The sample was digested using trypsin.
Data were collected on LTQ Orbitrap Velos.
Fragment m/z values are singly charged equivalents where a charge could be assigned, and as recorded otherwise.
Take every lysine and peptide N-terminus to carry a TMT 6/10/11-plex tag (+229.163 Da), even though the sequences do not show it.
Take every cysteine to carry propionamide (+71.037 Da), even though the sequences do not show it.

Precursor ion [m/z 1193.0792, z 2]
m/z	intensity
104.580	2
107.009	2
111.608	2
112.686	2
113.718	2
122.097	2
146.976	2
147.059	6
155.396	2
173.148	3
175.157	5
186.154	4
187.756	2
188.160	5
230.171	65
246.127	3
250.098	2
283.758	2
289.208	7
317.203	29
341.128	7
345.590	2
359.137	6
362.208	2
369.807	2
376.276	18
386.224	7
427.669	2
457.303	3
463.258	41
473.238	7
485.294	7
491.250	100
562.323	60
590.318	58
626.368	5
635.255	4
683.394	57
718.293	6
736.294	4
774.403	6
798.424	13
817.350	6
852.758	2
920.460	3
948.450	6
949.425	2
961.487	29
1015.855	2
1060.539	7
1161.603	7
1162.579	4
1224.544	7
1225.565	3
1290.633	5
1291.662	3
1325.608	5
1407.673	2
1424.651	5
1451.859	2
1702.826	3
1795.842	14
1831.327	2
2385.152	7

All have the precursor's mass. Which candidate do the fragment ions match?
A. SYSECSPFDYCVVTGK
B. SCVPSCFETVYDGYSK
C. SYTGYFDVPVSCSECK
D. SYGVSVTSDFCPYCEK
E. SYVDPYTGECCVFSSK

Final answer: B, SCVPSCFETVYDGYSK. The b and y ion matches total 2 for A, 14 for B, 4 for C, 2 for D and 2 for E.

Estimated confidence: 99%
What each peak is: 230.171 -> intact tag; 289.208 -> a1; 317.203 -> b1; 341.128 -> int(PSC-H2O); 359.137 -> int(PSC); 376.276 -> y1; 463.258 -> a2; 473.238 -> b2-H2O; 491.250 -> b2; 562.323 -> a3; 590.318 -> b3; 626.368 -> y3; 635.255 -> int(PSCFE); 683.394 -> y4; 736.294 -> int(PSCFET); 774.403 -> b5; 798.424 -> y5; 920.460 -> a6; 948.450 -> b6; 961.487 -> y6; 1161.603 -> y8; 1290.633 -> y9; 1325.608 -> b9; 1795.842 -> y13; 2385.152 -> parent